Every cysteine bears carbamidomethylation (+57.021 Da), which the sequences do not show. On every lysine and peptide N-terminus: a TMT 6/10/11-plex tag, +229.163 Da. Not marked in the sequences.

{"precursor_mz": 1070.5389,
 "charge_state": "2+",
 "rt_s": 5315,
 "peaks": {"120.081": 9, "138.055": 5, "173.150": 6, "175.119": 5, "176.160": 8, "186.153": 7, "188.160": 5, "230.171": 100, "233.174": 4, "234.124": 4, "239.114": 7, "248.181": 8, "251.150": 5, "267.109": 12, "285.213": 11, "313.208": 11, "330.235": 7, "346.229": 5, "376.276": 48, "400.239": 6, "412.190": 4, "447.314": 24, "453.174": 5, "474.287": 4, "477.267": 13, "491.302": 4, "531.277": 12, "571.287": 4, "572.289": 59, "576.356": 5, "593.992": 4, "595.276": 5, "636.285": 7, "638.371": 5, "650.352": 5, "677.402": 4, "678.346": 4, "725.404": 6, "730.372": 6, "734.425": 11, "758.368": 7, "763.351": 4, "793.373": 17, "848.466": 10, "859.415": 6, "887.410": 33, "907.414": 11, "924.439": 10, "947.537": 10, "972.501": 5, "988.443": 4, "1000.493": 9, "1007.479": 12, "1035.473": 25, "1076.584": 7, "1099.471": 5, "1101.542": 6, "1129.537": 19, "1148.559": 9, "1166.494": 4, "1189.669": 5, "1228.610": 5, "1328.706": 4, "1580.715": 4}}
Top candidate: M(+15.99)SGDWELEVNGTEAK
Assignment confidence: secure, 99%
Other candidates: nothing close
PTMs: oxidation on M1; Calculated monoisotopic mass: 2139.0560 Da; Precursor mass error: +3.4 ppm; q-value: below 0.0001; Protein: Complement component 1 Q subcomponent-binding protein, mitochondrial (C1qbp, O35658); Neutral mass: 2139.063 Da
Annotation:
230.17  intact tag
376.28  y1
400.24  b2-CH4SO
447.31  y2
572.29  b4-CH4SO
576.36  y3
636.29  b4
677.40  y4
734.43  y5
758.37  b5-CH4SO
848.47  y6
887.41  b6-CH4SO
947.54  y7
1000.49  b7-CH4SO
1076.58  y8
1129.54  b8-CH4SO
1189.67  y9
1228.61  b9-CH4SO

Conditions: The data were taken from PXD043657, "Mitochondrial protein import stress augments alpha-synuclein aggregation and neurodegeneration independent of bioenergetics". The origin of the sample is Mus musculus. Protease: trypsin. Recorded on Orbitrap Fusion Lumos.